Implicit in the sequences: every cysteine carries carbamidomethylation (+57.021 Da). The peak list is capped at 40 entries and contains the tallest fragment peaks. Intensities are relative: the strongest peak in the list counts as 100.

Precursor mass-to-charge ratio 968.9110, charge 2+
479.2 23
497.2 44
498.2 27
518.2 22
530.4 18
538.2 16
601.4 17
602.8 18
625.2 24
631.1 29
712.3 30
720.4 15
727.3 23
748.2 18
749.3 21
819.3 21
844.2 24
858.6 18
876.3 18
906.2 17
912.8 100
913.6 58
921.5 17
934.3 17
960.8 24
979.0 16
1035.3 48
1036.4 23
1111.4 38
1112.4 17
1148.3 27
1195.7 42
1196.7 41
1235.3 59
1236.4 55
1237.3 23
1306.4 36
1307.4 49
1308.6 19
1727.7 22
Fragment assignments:
m/z 538.2: y4
m/z 625.2: y5
m/z 712.3: y6
m/z 1035.3: y8
m/z 1148.3: y9
m/z 1235.3: y10
m/z 1306.4: y11
m/z 631.1: b6
m/z 518.2: b5 or y8++
m/z 1036.4: y8 M+1
m/z 1236.4: y10 M+1
Proposed peptide: DTADDLASLCYSSDFEK (very strong, 99%)
Mods: only the fixed ones | Error: +1.6 ppm | Backbone bonds with an ion: 7 of 16 | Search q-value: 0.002 | Residues the ladder does not order: D1-L6, C10-Y11, D14-K17

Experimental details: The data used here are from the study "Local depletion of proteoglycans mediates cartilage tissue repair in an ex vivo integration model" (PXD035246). Organism: Sus scrofa domesticus. Sample conditions: material: articular cartilage explant; medium: SILAC DMEM with 10% dialyzed FBS, heavy arginine and lysine. Digestion protease: trypsin. Precursors were fragmented using HCD; instrument: Orbitrap Fusion Lumos. Fragment m/z values are accurate only to about 0.5.